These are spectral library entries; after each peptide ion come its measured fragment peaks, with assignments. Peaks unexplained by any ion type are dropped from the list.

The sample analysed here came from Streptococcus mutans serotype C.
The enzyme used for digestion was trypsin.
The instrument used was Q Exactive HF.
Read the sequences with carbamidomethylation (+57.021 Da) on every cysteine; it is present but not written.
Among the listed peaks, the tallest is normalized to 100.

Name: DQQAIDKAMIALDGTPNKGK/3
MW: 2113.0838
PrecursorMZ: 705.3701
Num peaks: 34
157.134 13 int. AI-CO
185.128 7 int. AI
204.135 15 y2+
212.103 19 int. PN
226.082 13 b2-H2O+
227.066 16 b2-NH3+
244.093 49 b2+
332.229 15 y3+
340.197 42 int. PNK
355.125 13 b3-NH3+
372.150 24 b3+
426.165 7 b4-NH3+
443.188 34 b4+
543.323 95 y5+
556.271 13 b5+
644.371 12 y6+
683.377 14 y7-H2O+
701.391 69 y7+
798.411 21 y8-H2O+
799.398 14 b7+
816.420 100 y8+
852.412 13 b8-H2O+
870.429 56 b8+
871.979 6 y17++
911.499 6 y9-H2O+
927.501 6 y18-NH3++
929.504 56 y9+
982.532 6 y10-H2O+
1000.541 60 y10+
1001.472 70 b9+
1113.615 23 y11+
1185.585 16 b11+
1244.652 14 y12+
1315.692 6 y13+
How sure: 0.99

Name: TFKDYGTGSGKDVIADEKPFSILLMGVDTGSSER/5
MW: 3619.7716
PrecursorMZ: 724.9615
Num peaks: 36
272.123 3 int. GVD
302.153 3 int. LMG
314.150 6 int. PFS-H2O
332.160 8 int. PFS
367.160 6 y7-H2O++
391.193 8 y3+
445.248 5 int. PFSI
478.224 14 y4+
492.244 9 b4+
535.247 58 y5+
558.324 6 int. PFSIL
618.279 3 y6-H2O+
629.288 3 b12++
636.294 62 y6+
655.309 8 b5+
678.828 12 b13++
733.309 17 y7-H2O+
751.322 100 y7+
770.883 6 b15++
786.391 11 b22+++
824.088 8 b23+++
828.394 10 b16++
850.385 14 y8+
889.407 14 y9-H2O+
892.917 7 b17++
907.411 68 y9+
956.972 11 b18++
1020.431 7 y10-H2O+
1038.449 25 y10+
1151.536 5 y11+
1170.075 3 b22-H2O++
1179.087 5 b22++
1235.635 7 b23++
1356.628 3 b13+
1469.719 3 b14+
1655.782 5 b16+
How sure: 0.99